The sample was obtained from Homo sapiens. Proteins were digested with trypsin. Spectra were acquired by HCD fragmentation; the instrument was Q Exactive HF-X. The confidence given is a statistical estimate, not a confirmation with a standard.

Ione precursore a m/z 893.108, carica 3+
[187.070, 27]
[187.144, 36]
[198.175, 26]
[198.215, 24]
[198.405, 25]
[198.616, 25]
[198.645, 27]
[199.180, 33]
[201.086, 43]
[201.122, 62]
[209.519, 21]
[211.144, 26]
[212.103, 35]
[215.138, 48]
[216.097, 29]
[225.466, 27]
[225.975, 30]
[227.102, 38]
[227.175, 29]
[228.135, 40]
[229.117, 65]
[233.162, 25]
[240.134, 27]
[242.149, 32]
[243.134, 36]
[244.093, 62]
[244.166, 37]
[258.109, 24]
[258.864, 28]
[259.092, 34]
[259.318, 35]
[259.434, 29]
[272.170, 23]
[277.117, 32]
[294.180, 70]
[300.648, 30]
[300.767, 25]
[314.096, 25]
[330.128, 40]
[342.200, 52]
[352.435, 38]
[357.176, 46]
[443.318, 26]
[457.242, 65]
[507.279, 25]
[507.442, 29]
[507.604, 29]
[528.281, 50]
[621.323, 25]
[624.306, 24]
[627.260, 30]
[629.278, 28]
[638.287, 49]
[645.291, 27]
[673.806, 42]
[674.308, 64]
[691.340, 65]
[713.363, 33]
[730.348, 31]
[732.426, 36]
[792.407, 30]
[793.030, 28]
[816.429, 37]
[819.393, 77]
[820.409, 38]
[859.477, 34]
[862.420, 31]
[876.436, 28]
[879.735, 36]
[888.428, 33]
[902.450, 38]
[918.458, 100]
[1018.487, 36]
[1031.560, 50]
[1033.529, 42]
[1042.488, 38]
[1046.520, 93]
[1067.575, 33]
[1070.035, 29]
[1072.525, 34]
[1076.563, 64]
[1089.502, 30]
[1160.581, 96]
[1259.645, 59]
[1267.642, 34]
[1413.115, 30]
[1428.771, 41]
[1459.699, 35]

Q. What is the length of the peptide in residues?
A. 23 residues in total.

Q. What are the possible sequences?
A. MSKTVDLQDAEEAVELVQYAYFK - 0.99

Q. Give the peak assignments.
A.
216.10 → b4-NH3 2+
294.18 → y2
330.13 → AEE internal
342.20 → VEL internal
357.18 → DLQ internal
457.24 → y3
528.28 → y4
621.32 → y10-H2O 2+
645.29 → b6-NH3
674.31 → b12 2+
691.34 → y5
819.39 → y6
820.41 → y21 3+
918.46 → y7
1018.49 → b9
1031.56 → y8
1089.50 → b10
1160.58 → y9
1259.65 → y10